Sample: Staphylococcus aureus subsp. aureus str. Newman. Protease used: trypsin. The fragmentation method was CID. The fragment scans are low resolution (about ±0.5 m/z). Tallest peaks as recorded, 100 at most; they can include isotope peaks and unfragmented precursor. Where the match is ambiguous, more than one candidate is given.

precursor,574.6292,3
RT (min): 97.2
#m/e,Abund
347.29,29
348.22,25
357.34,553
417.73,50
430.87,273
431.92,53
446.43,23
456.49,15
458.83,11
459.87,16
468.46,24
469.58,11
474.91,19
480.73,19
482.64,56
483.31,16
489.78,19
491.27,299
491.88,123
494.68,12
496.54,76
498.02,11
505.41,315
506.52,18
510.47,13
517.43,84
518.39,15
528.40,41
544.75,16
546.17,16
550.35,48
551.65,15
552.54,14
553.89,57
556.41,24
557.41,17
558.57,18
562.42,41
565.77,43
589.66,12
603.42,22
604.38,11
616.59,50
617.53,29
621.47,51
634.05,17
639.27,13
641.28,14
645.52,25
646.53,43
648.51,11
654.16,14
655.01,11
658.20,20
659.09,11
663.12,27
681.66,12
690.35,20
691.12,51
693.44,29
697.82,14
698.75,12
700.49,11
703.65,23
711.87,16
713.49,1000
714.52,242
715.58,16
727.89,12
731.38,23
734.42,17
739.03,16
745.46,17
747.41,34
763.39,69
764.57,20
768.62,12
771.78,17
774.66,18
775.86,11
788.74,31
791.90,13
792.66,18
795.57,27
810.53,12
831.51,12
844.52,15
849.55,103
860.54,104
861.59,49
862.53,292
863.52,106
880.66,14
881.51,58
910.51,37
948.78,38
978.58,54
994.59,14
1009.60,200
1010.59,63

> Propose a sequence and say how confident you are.
AKEDGFDVFPVAEAVK
Probability correct: 99%

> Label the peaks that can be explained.
y7 713.49
y7 2+ 357.34
b9 2+ 505.41
b8 862.53
y8 2+ 430.87
y7 iso1 714.52
b9 1009.60
b8 iso1 863.52
y8 860.54
y5 517.43
b7 763.39
b9 iso1 1010.59
b10 2+ 553.89
y6 616.59
y8 iso1 861.59
b13 2+ 703.65
y4 446.43
b7 iso1 764.57
y5 iso1 518.39

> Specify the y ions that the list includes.
y4, y5, y6, y7 and y8.

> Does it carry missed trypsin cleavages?
Yes, 1; the enzyme did not cut after K2.